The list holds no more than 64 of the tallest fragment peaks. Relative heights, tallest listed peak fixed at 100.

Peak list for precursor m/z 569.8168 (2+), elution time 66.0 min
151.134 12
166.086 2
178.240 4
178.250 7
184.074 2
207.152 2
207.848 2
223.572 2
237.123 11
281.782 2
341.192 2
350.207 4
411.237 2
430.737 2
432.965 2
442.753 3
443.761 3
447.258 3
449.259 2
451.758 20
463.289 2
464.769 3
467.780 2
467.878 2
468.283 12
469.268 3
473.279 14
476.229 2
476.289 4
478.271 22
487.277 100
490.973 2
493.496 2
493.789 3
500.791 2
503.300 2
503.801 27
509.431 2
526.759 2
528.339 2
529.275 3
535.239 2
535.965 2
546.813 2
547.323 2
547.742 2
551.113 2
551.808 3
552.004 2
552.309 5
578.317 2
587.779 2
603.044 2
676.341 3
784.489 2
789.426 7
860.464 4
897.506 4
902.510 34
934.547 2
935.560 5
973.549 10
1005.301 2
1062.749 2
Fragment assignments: 166.09 -> y1, 237.12 -> y2, 350.21 -> y3, 463.29 -> y4, 341.19 -> b3, 529.28 -> b5, 676.34 -> b6, 789.43 -> b7, 902.51 -> b8, 451.76 -> b8++, 973.55 -> b9, 487.28 -> b9++, 442.75 -> b8-H2O++, 478.27 -> b9-H2O++
Top candidate: SPRSTFLLAF
ID confidence: 99%
PTMs: none | Share of listed intensity explained: 56% | Bonds covered: 6 of 9 | Source protein: Activating molecule in BECN1-regulated autophagy protein 1 (AMBRA1, Q9C0C7) | Species: Homo sapiens

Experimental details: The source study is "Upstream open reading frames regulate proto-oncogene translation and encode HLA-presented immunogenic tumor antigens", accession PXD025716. The sample was prepared from Homo sapiens. Recorded for this sample: material: CD34-enriched hematopoietic progenitor cells from mobilized blood; clinical group: benign (no hematological malignancy); extract: HLA class I peptides (W6/32 immunoaffinity); method: nano-LC-MS/MS, Orbitrap Fusion Lumos, CID, positive. Digestion enzyme: none used. Ion dissociation was performed by CID.